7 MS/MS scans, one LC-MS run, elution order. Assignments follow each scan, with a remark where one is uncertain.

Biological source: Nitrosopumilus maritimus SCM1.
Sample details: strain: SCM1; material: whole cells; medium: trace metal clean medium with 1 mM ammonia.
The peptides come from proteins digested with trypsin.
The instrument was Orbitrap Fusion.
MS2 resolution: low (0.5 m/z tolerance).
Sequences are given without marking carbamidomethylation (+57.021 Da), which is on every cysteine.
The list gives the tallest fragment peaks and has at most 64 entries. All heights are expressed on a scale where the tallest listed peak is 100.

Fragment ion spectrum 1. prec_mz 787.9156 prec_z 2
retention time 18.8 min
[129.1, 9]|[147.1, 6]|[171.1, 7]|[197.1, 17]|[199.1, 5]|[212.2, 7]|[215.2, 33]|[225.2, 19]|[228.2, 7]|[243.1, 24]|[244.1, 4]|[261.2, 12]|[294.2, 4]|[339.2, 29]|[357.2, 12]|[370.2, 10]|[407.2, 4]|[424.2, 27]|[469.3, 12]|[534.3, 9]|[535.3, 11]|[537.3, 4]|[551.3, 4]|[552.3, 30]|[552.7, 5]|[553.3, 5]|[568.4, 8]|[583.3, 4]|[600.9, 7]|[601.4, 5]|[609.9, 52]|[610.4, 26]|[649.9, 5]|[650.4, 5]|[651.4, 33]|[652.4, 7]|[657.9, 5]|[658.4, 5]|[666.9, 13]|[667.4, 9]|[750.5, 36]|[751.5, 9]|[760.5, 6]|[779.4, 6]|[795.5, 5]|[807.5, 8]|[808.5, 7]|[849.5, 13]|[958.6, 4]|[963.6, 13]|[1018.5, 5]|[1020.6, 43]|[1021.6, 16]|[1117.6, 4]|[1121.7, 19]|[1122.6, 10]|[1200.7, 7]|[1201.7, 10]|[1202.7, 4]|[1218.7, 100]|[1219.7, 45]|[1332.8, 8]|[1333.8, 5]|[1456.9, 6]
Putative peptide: ELNPTGNVVVQYNK, 99%
Modified residues: none
Elemental formula: C69H111N19O23
Calculated mass: 1573.8100 Da
Intensity explained: 77%
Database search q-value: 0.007
Stretches of unproven order: E1-L2
Peak assignments:
1218.7 y11
609.9 y11++
1219.7 y11 isotope
1020.6 y9
750.5 y6
651.4 y5
215.2 a2
552.3 y4
339.2 b3-H2O
424.2 y3
243.1 b2
1121.7 y10
225.2 b2-H2O
1021.6 y9 isotope
963.6 y8
849.5 y7
666.9 y12++
357.2 b3
261.2 y2
535.3 y4-NH3
1201.7 y11-NH3
1122.6 y10 isotope
534.3 y4-H2O
751.5 y6 isotope
129.1 y1-H2O
1332.8 y12
807.5 b8-H2O
652.4 y5 isotope
1200.7 y11-H2O
600.9 y11-H2O++
147.1 y1
1333.8 y12 isotope
537.3 b5-H2O
407.2 y3-NH3
1202.7 y11-NH3 isotope

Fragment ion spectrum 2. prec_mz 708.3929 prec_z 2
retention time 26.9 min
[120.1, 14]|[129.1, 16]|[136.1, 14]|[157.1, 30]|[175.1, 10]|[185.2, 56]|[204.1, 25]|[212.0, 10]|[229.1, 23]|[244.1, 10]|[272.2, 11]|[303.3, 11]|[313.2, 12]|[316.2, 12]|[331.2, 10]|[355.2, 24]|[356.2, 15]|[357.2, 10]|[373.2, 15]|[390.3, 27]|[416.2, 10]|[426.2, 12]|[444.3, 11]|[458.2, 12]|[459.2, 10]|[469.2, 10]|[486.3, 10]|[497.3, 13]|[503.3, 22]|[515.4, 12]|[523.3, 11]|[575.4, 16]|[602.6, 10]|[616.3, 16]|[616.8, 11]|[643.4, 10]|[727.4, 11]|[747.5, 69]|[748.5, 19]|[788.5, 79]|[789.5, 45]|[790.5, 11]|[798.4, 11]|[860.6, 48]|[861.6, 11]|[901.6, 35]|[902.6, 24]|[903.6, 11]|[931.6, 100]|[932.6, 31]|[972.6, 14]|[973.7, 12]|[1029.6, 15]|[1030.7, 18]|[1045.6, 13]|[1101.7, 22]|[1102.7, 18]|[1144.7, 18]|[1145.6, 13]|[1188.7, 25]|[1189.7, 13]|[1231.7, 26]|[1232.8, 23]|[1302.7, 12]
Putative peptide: IASN(deam)GAIGEVISVGK, 98%
Modified residues: deamidation on N4
Elemental formula: C61H106N16O22
Calculated mass: 1414.7668 Da
Intensity explained: 46%
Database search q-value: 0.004
From protein: Phosphoglycerate mutase (Nmar_0537, A9A220)
Location: 41-55
Stretches of unproven order: G8-E9, G14-K15
Peak assignments:
788.5 y8
185.2 b2
789.5 y8 isotope
901.6 y9
157.1 a2
390.3 y4
1231.7 y13
204.1 y2
902.6 y9 isotope
1232.8 y13 isotope
503.3 y5
1144.7 y12
129.1 y1-H2O
1029.6 y11
972.6 y10
497.3 b6-H2O
1145.6 y12 isotope
426.2 b5-H2O
515.4 b6 or y11++
1302.7 y14
303.3 y3
444.3 b5
272.2 b3
486.3 y5-NH3
602.6 y6
416.2 a5
244.1 a3

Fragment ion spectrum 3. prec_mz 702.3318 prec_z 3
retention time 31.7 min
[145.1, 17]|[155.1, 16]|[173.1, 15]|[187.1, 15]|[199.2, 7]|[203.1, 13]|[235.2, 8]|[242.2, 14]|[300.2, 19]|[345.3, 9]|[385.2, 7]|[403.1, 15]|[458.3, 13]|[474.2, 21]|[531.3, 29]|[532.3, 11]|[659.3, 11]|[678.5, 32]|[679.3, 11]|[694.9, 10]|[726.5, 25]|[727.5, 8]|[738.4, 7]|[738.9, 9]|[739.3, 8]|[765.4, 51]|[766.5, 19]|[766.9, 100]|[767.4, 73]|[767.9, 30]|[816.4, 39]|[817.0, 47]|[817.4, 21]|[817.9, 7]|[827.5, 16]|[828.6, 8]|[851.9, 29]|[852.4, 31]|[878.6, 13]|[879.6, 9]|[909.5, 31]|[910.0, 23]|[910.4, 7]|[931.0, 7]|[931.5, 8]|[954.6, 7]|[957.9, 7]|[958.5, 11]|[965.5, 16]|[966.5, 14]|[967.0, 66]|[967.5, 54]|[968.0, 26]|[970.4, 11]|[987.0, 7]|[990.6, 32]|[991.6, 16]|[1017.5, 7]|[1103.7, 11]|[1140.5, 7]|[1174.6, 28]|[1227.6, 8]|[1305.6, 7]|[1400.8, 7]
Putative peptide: unassigned

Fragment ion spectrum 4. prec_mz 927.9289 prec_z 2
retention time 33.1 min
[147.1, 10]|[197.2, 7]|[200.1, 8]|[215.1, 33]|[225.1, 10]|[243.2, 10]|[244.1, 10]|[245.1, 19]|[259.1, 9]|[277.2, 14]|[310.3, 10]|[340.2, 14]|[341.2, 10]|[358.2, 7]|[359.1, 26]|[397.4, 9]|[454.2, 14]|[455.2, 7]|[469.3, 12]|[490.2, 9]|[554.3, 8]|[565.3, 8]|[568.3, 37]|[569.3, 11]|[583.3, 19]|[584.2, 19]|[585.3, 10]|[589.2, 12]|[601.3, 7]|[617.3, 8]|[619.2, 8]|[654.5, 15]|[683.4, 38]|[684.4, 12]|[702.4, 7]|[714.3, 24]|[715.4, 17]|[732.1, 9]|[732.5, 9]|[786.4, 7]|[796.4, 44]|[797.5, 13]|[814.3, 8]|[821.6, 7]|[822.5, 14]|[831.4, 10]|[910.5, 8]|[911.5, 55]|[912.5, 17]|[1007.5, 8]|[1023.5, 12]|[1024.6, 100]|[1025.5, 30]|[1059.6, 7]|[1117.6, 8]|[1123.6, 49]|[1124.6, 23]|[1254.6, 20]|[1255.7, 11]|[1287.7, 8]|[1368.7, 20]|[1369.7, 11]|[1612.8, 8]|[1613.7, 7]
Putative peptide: EIDENMVLDLNN(deam)GSYK, 55%; EIDENMVLDLN(deam)NGSYK, 45%
Too few site-determining ions to place the modification firmly.
From protein: Cobyrinic acid ac-diamide synthase (Nmar_1214, A9A5V5)
Location: 260-275
Peak assignments (top candidate):
1024.6 y9
911.5 y8
1123.6 y10
796.4 y7
683.4 y6
215.1 a2
1025.5 y9 isotope
714.3 b6-H2O
1124.6 y10 isotope
1254.6 y11
1368.7 y12
584.2 b5-NH3
583.3 b5-H2O
912.5 y8 isotope
454.2 y4
340.2 b3-H2O
797.5 y7 isotope
684.4 y6 isotope
469.3 b4-H2O
1369.7 y12 isotope
569.3 y5
1255.7 y11 isotope
225.1 b2-H2O
831.4 b7
243.2 b2
310.3 y2
147.1 y1
397.4 y3
732.5 b6
1612.8 y14
814.3 b7-NH3
1007.5 y9-NH3
601.3 b5
358.2 b3
1059.6 b9
1613.7 y14 isotope

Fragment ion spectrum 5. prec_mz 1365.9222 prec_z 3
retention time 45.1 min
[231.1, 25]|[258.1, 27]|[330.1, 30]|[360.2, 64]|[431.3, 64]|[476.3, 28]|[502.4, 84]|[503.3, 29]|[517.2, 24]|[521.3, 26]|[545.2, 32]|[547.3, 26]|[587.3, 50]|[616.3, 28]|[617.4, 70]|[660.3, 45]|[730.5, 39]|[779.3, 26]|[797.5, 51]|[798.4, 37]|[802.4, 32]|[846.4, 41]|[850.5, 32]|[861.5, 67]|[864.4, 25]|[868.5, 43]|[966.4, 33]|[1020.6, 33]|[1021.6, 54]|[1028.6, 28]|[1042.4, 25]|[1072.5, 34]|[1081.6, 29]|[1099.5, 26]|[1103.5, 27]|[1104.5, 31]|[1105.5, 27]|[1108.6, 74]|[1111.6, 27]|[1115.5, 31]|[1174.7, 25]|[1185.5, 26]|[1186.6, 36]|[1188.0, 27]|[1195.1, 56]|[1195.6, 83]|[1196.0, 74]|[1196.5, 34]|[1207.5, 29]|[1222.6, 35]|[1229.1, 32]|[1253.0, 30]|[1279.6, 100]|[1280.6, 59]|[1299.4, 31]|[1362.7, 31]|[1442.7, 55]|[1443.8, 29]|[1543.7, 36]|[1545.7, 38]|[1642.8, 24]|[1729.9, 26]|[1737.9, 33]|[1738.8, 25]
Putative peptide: TVEEQPIACTM(ox)QWDPMCGVDGETYGNSCMLDAANVK as its M+2 isotope, 65%; TVEEQPIACTMQWDPM(ox)CGVDGETYGNSCMLDAANVK as its M+2 isotope, 15%; TVEEQPIACTMQW(ox)DPMCGVDGETYGNSCMLDAANVK as its M+2 isotope, 10%
Too few site-determining ions to place the modification firmly.
From protein: Protease inhibitor Kazal-type (Nmar_1250, A9A1G7)
Location: 34-69
Peak assignments (top candidate):
1279.6 y12
502.4 y5
1108.6 y10
617.4 y6
861.5 y8
360.2 y3
431.3 y4
1280.6 y12 isotope
1195.1 y22++
1442.7 y13
1021.6 y9
797.5 b7
587.3 b5
868.5 b8
730.5 y7
1543.7 y14
1222.6 y11
330.1 b3
503.3 y5 isotope
1443.8 y13 isotope
1028.6 b9
1111.6 b10-H2O
1729.9 y16

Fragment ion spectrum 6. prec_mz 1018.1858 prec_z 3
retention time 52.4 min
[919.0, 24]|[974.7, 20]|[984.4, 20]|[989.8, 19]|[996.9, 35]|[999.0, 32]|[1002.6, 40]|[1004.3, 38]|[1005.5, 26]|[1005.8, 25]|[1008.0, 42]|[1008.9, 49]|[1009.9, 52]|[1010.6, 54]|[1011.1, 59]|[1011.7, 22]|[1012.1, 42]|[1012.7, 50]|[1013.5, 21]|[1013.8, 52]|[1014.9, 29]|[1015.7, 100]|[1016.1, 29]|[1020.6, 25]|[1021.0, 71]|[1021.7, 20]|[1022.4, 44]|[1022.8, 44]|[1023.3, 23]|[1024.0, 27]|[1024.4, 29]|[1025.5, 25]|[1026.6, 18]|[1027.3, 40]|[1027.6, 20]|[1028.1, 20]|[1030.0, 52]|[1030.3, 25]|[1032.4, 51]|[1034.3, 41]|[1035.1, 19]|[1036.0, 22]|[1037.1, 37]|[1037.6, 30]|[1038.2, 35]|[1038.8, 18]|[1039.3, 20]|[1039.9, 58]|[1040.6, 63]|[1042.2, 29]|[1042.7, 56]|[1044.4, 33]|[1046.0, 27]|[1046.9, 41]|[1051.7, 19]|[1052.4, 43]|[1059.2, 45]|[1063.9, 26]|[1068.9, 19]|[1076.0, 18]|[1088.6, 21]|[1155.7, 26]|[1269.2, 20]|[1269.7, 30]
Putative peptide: no confident match

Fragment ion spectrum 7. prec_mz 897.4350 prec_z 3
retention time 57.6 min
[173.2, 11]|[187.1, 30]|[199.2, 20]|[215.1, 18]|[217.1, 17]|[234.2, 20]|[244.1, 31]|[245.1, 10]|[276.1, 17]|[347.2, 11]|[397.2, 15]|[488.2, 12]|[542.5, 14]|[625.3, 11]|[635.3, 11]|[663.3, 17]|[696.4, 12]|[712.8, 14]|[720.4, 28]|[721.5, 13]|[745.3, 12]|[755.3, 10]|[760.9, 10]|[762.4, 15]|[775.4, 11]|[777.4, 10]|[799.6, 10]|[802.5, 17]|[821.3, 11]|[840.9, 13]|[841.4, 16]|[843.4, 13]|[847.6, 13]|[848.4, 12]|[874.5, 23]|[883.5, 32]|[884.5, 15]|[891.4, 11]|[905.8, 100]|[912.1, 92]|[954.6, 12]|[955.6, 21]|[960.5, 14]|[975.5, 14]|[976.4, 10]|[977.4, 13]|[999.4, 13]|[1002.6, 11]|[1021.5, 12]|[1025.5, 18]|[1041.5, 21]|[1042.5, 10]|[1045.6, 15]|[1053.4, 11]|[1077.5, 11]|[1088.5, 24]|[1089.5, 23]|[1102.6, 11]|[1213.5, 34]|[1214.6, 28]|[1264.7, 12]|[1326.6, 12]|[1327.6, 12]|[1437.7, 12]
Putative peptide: TILDEAAM(ox)NLFQLGDSAYGGFGSAPK as its M+1 isotope, 90%
Modified residues: oxidation on M8
Elemental formula: C119H181N29O40S
Calculated mass: 2688.2741 Da
Intensity explained: 36%
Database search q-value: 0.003
From protein: Spermatogenesis-associated protein 20-like TRX domain-containing protein (Nmar_1191, A9A5T2)
Location: 179-204
Stretches of unproven order: T1-I2, L3-N9, F11-Q12, G14-D15, G20-A24, P25-K26
Peak assignments:
1213.5 y13
883.5 y9
244.1 y2
187.1 a2
720.4 y8
1214.6 y13 isotope
1088.5 b10
1041.5 y11
215.1 b2
663.3 y7
884.5 y9 isotope
975.5 b9
843.4 b8-H2O
721.5 y8 isotope
1327.6 y14 isotope
1437.7 y15-NH3
696.4 b7-H2O
954.6 y10
1326.6 y14
625.3 b6-H2O
891.4 precursor-H2O+++
976.4 b9 isotope